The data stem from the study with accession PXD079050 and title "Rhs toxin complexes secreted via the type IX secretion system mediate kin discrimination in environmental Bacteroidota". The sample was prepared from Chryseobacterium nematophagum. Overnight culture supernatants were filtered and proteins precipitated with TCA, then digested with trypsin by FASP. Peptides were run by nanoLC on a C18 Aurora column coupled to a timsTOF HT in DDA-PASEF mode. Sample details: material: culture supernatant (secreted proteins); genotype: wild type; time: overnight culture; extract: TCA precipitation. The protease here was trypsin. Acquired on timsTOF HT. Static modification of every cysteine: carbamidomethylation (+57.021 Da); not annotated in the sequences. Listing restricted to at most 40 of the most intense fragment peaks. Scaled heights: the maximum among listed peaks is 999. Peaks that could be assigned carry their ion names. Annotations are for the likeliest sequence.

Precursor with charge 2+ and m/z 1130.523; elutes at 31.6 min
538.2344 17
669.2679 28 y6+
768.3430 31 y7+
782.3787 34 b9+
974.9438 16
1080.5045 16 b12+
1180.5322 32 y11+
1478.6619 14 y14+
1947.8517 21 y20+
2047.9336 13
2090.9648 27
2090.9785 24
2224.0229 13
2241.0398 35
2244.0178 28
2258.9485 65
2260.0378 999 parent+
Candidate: NVVSGGGPNPSNPDTVVMCGSSK (prob. 90%)
PTMs: only the fixed ones
Elemental formula: C91H150N28O35S2
Matched intensity: 83%
Species: Chryseobacterium nematophagum
Observed mass: 2259.031 Da